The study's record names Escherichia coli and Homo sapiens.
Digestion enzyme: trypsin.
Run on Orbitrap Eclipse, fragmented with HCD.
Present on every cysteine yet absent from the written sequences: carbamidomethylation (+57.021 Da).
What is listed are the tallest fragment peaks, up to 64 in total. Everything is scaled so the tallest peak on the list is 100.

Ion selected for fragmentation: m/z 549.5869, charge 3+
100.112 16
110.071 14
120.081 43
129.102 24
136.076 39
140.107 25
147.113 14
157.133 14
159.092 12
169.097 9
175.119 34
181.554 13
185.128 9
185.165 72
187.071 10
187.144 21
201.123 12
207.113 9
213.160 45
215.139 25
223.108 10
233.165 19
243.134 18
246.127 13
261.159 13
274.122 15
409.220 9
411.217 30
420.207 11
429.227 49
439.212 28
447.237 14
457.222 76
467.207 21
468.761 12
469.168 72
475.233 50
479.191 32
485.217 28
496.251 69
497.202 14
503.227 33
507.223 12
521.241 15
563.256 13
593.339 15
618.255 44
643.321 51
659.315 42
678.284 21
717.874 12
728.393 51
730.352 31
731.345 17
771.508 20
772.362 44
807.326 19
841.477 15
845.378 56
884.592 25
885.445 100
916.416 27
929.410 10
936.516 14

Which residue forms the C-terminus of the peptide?
That is arginine (R).

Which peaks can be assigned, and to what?
imm(F) = 120.081, imm(Y) = 136.076, y1 = 175.119, a2 = 246.127, b2 = 274.122, y3 = 409.220, y4 = 496.251, b5 = 618.255, y5 = 659.315, y6 = 730.352, b6 = 731.345, y7 = 845.378, y8 = 916.416

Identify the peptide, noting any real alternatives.
CLSEQIADAYSSFR
Est. probability: 0.99

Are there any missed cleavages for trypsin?
There are none.

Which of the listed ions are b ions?
b2, b5 and b6.